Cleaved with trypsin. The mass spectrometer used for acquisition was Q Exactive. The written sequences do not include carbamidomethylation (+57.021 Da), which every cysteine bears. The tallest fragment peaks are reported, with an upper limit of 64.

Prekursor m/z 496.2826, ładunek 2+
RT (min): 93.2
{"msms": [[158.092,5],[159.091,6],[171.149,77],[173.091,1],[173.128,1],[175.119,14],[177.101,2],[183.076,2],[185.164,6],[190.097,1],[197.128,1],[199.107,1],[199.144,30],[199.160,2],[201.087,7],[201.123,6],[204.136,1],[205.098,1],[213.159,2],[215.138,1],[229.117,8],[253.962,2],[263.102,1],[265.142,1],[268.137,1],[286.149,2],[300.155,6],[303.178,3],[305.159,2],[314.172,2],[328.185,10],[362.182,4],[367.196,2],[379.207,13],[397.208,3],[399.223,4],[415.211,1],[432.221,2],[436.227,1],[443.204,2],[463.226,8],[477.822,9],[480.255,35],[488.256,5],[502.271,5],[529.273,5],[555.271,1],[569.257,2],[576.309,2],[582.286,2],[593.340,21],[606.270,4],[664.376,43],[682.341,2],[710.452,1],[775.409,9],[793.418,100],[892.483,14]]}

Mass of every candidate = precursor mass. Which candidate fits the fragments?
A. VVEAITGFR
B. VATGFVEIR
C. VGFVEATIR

A = VVEAITGFR.

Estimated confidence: 99%
Fragment matches: {"y1": 175.119, "y3": 379.207, "y4": 480.255, "y5": 593.340, "y6": 664.376, "y7": 793.418, "y7^2+": 397.208, "y8": 892.483, "b2": 199.144, "b3": 328.185, "b4": 399.223, "y1-NH3": 158.092, "y2-NH3": 305.159, "y3-NH3": 362.182, "y4-NH3": 463.226, "y5-NH3": 576.309, "y7-H2O": 775.409, "a2": 171.149, "int(EA-CO)": 173.091, "int(GF-CO)": 177.101, "int(EA-H2O)": 183.076, "int(IT-H2O)": 197.128, "int(EA)": 201.087, "int(VE-CO)": 201.123, "int(GF)": 205.098, "int(IT)": 215.138, "int(VE)": 229.117, "int(VEA)": 300.155, "int(EAI)": 314.172}